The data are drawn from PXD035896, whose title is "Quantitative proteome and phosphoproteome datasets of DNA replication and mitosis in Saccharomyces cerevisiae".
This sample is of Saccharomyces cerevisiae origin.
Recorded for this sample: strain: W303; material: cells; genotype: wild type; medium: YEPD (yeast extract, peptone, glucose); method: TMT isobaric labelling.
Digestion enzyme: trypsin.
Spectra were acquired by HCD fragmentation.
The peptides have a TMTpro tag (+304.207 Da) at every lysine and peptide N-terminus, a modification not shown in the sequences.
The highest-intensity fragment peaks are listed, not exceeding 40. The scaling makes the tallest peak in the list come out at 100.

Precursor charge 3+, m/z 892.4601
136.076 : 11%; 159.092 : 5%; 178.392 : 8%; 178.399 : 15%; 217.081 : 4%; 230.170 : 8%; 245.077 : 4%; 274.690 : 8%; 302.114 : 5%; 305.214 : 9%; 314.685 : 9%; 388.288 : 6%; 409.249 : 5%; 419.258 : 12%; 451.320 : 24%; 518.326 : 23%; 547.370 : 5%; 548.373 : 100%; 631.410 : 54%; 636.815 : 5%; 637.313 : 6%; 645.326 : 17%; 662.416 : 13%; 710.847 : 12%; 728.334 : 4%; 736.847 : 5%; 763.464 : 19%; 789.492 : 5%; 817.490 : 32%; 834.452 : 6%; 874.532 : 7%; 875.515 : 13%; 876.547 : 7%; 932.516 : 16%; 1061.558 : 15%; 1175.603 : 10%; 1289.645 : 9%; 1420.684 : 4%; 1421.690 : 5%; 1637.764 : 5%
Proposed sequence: NVLWDENNMSEYLTNPK
Estimated confidence: almost certain, 99%
Mods: only the fixed ones
Chemical formula: C106[13C]14H185N25[15N]4O37S
Theoretical neutral mass: 2674.3558 Da
Precursor error: +1.0 ppm
Share of listed intensity explained: 75%
Cleavages seen: 14 of 16
Organism: Saccharomyces cerevisiae
Ions assigned: 548.373 y2; 631.410 b3; 817.490 b4; 451.320 y1; 518.326 b2; 763.464 y4; 932.516 b5; 1061.558 b6; 662.416 y3; 419.258 b1; 136.076 Y immonium; 1175.603 b7; 1289.645 b8; 305.214 tag ion; 274.690 y2²⁺; 876.547 y5; 159.092 W immonium; 1421.690 b9 M+1; 789.492 a4; 302.114 internal WD; 217.081 internal SE; 1420.684 b9; 245.077 internal DE